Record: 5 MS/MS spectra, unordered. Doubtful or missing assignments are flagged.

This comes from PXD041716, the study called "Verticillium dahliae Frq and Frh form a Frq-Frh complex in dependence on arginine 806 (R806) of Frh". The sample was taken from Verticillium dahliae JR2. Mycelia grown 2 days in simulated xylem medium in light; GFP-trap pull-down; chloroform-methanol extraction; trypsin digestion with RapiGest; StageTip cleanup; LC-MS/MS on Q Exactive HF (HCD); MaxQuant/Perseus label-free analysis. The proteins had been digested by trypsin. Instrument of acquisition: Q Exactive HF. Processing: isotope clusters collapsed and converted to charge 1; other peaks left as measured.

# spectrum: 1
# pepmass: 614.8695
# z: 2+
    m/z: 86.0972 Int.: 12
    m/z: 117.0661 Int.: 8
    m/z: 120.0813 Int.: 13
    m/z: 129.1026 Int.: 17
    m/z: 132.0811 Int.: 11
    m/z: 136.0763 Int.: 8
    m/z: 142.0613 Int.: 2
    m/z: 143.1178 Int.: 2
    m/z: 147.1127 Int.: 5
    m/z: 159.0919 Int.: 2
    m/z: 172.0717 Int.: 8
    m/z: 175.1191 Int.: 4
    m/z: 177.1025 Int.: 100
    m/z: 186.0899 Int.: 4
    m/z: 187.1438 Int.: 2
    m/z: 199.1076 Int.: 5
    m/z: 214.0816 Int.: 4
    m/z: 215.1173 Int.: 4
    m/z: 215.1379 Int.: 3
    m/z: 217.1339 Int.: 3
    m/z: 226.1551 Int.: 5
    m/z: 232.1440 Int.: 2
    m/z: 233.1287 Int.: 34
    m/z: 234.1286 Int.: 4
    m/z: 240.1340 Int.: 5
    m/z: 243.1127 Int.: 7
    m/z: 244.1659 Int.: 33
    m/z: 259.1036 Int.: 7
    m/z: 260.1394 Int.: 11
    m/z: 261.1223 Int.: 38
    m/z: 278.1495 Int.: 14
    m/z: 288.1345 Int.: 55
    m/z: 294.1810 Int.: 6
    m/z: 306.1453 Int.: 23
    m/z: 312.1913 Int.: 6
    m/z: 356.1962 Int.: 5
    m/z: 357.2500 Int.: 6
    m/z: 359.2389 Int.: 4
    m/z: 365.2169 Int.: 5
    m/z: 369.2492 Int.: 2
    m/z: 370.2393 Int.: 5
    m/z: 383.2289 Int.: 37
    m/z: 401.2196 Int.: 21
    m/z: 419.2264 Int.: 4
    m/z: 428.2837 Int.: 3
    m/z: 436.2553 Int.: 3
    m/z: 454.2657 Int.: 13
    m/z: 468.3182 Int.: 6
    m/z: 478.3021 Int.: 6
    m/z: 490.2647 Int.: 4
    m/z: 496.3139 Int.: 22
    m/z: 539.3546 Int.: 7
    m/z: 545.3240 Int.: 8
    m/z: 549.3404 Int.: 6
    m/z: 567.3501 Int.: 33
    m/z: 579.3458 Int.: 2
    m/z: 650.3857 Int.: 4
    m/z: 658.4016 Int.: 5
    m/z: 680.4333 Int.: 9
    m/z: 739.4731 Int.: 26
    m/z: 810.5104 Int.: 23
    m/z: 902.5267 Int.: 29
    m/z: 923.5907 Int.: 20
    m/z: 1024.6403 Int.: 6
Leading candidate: [+57.0215]-FTIAPTLAIPK
Match probability: 0.85
Other candidates: other (0.15)
Precursor error: +1.4 ppm | Precursor neutral mass: 1227.724 Da
Annotation: y(1) at 147.1127; y(2) at 244.1659; y(3) at 357.2500; y(4) at 428.2837; y(7) at 739.4731; y(7)^2 at 370.2393; y(8) at 810.5104; y(9) at 923.5907; y(10) at 1024.6403; b(2) at 306.1453; b(3) at 419.2264; b(4) at 490.2647; y(1)-H2O at 129.1026; y(2)-H2O at 226.1551; b(2)-H2O at 288.1345; b(3)-H2O at 401.2196; a(1) at 177.1025; a(2) at 278.1495; TI-CO internal at 187.1438; PT internal at 199.1076; TI internal at 215.1379; PTL-H2O internal at 294.1810; PTL internal at 312.1913; TIAP internal at 383.2289; PTLAI internal at 496.3139; immonium L/I at 86.0972; immonium F at 120.0813

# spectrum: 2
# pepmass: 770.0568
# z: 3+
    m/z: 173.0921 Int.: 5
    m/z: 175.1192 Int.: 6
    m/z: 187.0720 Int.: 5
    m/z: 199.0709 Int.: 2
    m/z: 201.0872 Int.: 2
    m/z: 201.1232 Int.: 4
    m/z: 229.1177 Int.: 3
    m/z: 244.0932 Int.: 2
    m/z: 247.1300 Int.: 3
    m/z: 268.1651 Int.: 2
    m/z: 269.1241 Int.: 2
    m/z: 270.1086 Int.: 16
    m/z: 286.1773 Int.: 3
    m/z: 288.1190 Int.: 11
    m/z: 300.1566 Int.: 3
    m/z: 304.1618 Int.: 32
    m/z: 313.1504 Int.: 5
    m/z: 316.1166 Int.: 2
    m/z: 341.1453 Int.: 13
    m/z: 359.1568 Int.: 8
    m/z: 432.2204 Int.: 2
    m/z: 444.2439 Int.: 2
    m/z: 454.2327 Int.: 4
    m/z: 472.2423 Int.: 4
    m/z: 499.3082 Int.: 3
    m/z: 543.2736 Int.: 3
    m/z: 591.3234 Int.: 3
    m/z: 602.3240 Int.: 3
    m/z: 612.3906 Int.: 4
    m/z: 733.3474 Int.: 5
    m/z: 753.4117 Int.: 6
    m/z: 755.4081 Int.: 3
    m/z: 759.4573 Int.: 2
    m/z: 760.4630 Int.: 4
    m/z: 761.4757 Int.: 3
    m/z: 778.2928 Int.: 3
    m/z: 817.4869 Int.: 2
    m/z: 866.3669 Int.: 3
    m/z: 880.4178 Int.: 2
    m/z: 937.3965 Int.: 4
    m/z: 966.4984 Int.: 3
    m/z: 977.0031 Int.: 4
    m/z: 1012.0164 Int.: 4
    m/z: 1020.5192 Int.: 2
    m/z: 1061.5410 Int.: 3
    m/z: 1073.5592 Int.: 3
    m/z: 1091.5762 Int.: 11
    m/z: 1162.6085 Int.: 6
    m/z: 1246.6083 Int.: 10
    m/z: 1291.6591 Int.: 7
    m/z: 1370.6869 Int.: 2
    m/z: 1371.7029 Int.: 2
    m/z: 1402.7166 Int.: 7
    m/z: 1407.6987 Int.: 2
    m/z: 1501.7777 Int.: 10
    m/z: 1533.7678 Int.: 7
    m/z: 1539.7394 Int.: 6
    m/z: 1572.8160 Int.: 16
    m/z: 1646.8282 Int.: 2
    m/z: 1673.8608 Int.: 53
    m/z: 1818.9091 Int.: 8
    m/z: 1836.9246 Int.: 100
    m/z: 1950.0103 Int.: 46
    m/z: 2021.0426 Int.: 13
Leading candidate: ADTALYTAVRPLVAAW[+31.9898]SADER
Match probability: 0.85
Other candidates: other (0.15)
Precursor error: -0.4 ppm | Precursor neutral mass: 2307.149 Da
Annotation: y(1) at 175.1192; y(2) at 304.1618; y(7) at 866.3669; y(8) at 937.3965; y(11) at 1246.6083; y(12) at 1402.7166; y(13) at 1501.7777; y(14) at 1572.8160; y(15) at 1673.8608; y(16) at 1836.9246; y(17) at 1950.0103; y(18) at 2021.0426; b(2) at 187.0720; b(3) at 288.1190; b(4) at 359.1568; b(5) at 472.2423; y(17)-H2O^2 at 966.4984; b(3)-H2O at 270.1086; b(4)-H2O at 341.1453; b(5)-H2O at 454.2327; a(5) at 444.2439; TA internal at 173.0921; TAL-H2O internal at 268.1651; TAL internal at 286.1773; ADE internal at 316.1166

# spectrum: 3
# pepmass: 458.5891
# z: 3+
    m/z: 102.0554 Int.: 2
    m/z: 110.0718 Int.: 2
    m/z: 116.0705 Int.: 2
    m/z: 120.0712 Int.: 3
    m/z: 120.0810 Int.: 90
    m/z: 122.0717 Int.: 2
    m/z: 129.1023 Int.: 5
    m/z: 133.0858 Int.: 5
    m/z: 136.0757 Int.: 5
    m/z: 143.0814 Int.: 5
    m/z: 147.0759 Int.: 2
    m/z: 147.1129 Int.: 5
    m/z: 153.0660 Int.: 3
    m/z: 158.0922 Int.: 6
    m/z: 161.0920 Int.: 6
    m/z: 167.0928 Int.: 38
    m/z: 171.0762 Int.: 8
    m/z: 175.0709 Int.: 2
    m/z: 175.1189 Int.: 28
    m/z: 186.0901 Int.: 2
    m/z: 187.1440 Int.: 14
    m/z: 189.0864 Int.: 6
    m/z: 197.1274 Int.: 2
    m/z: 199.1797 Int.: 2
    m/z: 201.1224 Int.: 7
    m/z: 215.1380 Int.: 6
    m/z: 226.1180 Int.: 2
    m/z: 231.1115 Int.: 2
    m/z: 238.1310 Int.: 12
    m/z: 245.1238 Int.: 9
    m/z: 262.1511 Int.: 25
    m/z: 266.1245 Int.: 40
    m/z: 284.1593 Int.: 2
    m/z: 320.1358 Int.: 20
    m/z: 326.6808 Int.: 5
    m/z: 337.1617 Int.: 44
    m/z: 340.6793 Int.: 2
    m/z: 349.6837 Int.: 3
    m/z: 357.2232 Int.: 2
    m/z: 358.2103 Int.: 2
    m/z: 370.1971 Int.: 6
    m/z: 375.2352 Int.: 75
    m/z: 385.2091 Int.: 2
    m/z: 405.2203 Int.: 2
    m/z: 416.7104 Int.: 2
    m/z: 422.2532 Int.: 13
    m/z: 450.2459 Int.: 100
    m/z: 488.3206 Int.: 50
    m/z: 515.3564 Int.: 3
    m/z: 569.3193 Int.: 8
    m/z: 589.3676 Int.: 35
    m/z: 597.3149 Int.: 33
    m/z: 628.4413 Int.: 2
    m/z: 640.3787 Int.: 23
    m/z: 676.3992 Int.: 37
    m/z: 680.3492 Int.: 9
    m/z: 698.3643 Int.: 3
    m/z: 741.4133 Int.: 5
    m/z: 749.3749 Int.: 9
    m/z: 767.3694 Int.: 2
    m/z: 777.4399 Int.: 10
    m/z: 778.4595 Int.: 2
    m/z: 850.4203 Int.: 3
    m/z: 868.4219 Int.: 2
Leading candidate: [+57.0215]-HAALFTSTLLSR
Match probability: 0.50
Other candidates: H[+57.0215]AALFTSTLLSR (0.25); other (0.25)
Positional isomers that this scan does not fully resolve.
Precursor neutral mass: 1372.745 Da
Annotation (first sequence): y(1) at 175.1189; y(2) at 262.1511; y(3) at 375.2352; y(4) at 488.3206; y(5) at 589.3676; y(6) at 676.3992; y(7) at 777.4399; b(2) at 266.1245; b(3) at 337.1617; b(4) at 450.2459; b(5) at 597.3149; b(6) at 698.3643; b(6)^2 at 349.6837; y(1)-NH3 at 158.0922; y(2)-NH3 at 245.1238; y(3)-H2O at 357.2232; y(3)-NH3 at 358.2103; b(6)-H2O at 680.3492; b(6)-H2O^2 at 340.6793; a(1) at 167.0928; a(2) at 238.1310; a(4) at 422.2532; a(5) at 569.3193; AA internal at 143.0814; TS-CO internal at 161.0920; TS-H2O internal at 171.0762; TL-CO internal at 187.1440; TS internal at 189.0864; TL-H2O internal at 197.1274; LS internal at 201.1224; TL internal at 215.1380; immonium H at 110.0718; immonium F at 120.0810

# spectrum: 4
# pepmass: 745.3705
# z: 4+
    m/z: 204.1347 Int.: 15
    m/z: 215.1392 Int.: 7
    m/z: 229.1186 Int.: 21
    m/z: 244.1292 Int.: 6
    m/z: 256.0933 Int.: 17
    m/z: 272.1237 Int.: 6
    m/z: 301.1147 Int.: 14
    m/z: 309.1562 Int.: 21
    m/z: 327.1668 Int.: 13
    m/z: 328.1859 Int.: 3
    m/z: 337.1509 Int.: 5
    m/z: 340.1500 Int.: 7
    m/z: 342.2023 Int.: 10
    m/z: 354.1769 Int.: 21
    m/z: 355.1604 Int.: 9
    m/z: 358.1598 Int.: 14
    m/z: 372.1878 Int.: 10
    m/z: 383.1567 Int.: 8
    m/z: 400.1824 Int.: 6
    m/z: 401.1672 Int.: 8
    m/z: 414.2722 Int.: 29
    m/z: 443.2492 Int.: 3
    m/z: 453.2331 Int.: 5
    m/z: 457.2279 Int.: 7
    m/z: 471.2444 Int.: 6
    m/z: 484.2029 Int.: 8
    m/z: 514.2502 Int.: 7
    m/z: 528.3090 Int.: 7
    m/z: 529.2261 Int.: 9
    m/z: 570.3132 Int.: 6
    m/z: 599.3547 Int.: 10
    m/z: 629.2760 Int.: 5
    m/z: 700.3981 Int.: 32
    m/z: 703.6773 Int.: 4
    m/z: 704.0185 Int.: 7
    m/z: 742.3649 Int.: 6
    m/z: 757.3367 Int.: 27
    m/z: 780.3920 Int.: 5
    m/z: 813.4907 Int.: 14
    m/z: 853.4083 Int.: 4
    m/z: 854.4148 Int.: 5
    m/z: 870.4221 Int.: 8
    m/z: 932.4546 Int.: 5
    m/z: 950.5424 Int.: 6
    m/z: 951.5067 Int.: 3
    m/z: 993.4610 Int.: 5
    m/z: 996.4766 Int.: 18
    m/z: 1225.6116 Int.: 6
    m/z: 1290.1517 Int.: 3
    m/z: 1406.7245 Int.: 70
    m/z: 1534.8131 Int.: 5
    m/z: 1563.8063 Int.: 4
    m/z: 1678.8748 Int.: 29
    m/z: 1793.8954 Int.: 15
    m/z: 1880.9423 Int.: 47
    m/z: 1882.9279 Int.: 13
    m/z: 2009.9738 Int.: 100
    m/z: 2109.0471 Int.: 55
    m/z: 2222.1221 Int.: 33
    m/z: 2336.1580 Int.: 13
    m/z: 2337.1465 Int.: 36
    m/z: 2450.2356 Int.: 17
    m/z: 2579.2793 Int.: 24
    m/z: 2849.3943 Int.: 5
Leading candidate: no reliable match
Precursor neutral mass: 2977.453 Da

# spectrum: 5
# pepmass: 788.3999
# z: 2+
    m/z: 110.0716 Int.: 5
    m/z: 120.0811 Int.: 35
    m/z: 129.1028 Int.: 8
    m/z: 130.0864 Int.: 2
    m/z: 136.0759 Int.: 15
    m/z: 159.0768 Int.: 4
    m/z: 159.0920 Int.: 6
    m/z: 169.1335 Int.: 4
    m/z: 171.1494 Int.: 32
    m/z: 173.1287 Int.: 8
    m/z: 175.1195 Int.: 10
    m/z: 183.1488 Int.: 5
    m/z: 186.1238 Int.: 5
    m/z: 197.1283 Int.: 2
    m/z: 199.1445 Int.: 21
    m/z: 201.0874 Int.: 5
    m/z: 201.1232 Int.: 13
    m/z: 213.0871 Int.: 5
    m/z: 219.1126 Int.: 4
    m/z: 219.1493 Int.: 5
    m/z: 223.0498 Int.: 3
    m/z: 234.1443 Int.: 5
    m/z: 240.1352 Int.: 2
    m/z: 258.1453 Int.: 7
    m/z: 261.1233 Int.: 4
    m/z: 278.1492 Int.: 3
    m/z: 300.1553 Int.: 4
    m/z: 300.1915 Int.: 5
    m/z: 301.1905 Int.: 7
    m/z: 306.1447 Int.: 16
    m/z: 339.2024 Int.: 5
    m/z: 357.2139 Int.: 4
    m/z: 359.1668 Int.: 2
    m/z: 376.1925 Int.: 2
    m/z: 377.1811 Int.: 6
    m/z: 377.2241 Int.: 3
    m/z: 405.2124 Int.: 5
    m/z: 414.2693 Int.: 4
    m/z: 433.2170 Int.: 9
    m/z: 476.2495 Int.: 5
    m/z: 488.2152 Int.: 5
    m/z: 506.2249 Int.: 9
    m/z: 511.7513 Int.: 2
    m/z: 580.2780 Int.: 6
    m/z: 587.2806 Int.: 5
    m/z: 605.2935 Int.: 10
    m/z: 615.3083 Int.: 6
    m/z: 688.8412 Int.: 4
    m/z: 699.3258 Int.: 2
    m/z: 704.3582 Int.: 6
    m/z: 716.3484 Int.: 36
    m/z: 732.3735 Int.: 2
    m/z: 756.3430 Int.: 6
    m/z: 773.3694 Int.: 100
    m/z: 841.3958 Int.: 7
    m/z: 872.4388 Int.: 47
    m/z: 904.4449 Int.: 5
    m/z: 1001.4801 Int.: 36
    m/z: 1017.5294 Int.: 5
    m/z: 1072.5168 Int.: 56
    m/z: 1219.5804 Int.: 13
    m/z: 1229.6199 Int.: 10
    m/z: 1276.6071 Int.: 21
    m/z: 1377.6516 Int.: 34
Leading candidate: VVTGFAEVGPWGNSR
Match probability: 0.99
Precursor error: +0.7 ppm | Precursor neutral mass: 1574.785 Da
Annotation: y(1) at 175.1195; y(3) at 376.1925; y(4) at 433.2170; y(6) at 716.3484; y(7) at 773.3694; y(8) at 872.4388; y(9) at 1001.4801; y(10) at 1072.5168; y(11) at 1219.5804; y(12) at 1276.6071; y(13) at 1377.6516; b(2) at 199.1445; b(3) at 300.1915; b(4) at 357.2139; b(7) at 704.3582; y(3)-NH3 at 359.1668; y(6)-NH3 at 699.3258; y(7)-NH3 at 756.3430; b(4)-H2O at 339.2024; a(2) at 171.1494; TG internal at 159.0768; VT-CO internal at 173.1287; AE internal at 201.0874; VT internal at 201.1232; FA internal at 219.1126; VTG-H2O internal at 240.1352; VTG internal at 258.1453; AEV internal at 300.1553; TGF internal at 306.1447; TGFA internal at 377.1811; VTGF internal at 405.2124; immonium F at 120.0811; immonium W at 159.0920